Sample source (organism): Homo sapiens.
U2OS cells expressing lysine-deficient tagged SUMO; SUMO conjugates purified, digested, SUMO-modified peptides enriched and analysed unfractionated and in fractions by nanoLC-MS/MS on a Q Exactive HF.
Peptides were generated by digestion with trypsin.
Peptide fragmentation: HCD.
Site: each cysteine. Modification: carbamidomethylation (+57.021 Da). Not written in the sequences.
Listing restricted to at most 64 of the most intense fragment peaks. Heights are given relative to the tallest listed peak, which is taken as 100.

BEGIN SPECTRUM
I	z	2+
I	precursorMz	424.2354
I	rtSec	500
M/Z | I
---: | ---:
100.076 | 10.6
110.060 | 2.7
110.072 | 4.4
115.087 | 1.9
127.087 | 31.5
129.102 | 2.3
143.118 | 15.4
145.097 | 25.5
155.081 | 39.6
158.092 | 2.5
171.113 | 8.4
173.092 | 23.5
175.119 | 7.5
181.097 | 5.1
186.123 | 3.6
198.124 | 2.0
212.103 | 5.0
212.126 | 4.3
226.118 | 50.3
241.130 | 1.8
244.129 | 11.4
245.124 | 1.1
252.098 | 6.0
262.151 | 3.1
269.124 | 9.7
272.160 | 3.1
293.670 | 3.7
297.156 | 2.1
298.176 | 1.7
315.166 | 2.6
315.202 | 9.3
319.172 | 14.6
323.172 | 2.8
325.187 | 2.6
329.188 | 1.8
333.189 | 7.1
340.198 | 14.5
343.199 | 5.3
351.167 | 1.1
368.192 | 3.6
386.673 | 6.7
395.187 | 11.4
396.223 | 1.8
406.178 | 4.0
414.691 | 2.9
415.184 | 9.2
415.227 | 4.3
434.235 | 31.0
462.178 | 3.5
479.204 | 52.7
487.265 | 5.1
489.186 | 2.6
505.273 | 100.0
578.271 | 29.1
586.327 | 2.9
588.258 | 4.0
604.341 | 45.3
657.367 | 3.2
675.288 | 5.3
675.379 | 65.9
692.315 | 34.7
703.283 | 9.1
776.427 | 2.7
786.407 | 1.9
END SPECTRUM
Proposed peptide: ATAVATASR - 99%
Molecular formula: C34H62N12O13; Error: +0.4 ppm; Explained intensity: 61%; Source protein: Tribbles homolog 3 (TRIB3, Q96RU7); Measured neutral mass: 846.456 Da
Labelled peaks:
143.118,internal AV-CO
145.097,a2+
155.081,b2-H2O+
158.092,y1-NH3+
171.113,internal AV
173.092,b2+
175.119,y1+
226.118,b3-H2O+
244.129,b3+
245.124,y2-NH3+
262.151,y2+
272.160,internal TAV
293.670,y6-H2O++
315.202,a4+
325.187,b4-H2O+
329.188,y7-H2O++
333.189,y3+
343.199,b4+
396.223,b5-H2O+
415.227,parent-H2O++
434.235,y4+
487.265,y5-H2O+
505.273,y5+
604.341,y6+
657.367,y7-H2O+
675.379,y7+
776.427,y8+